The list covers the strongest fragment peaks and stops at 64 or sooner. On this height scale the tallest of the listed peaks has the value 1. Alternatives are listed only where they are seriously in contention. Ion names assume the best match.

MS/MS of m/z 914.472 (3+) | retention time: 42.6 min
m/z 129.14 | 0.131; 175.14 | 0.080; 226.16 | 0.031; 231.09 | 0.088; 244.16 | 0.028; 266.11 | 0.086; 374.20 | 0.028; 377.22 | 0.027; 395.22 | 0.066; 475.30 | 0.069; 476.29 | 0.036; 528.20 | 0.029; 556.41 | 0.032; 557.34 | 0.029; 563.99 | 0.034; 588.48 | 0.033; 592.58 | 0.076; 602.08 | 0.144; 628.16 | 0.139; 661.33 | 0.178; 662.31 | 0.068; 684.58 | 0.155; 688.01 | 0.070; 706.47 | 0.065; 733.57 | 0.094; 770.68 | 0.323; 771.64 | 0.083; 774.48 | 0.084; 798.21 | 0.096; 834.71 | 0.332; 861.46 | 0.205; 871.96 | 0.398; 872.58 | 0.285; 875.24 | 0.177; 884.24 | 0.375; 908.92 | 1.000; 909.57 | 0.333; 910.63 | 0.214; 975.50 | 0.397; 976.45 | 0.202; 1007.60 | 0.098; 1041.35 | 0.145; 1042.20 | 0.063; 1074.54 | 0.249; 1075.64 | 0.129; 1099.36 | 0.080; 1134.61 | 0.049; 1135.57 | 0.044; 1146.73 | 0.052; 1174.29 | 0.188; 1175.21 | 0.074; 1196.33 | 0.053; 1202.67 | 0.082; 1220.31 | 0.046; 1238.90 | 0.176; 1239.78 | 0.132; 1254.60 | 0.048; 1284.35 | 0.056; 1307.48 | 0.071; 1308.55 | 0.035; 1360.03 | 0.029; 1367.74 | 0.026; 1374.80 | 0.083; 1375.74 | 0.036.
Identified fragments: 175.14: y1, 374.20: y3, 475.30: y4, 661.33: y6, 774.48: y7, 861.46: y8, 975.50: y9, 1074.54: y10, 1202.67: y11, 602.08: y11^2, 1374.80: y13, 688.01: y13^2, 871.96: y17^2, 1007.60: y19^2, 1174.29: y22^2, 1238.90: y23^2, 266.11: b2, 395.22: b3, 1254.60: b11, 1367.74: b12, 684.58: b12^2, 770.68: b14^2, 834.71: b15^2, 884.24: b16^2, 1041.35: b19^2, 1220.31: b23^2, 1284.35: b24^2, 377.22: b3-18, 875.24: b16-18^2, 662.31: y6 iso1, 976.45: y9 iso1, 1075.64: y10 iso1, 1375.74: y13 iso1
Candidates:
- KHEGFERDLAALGDKVNSLGETAQR [99%]
PTMs: none
Elemental formula: C116H189N37O40
Matched intensity: 58%
Protein's organism: Mus musculus
Order not fixed by the main ion series: K1-H2, G4-E6, R7-D8, L9-A11, G13-D14, G20-E21

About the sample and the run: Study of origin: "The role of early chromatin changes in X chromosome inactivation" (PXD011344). The sample was prepared from Mus musculus. Sample conditions: strain: TX1072 female embryonic stem cell line or derived clone; material: embryonic stem cell nuclear extract; extract: anti-FLAG immunoprecipitation, on-bead digest. Digestion enzyme: trypsin. Note that the data were acquired on Orbitrap Fusion with HCD fragmentation. Fragments were measured at unit resolution, so match them within 0.5 m/z.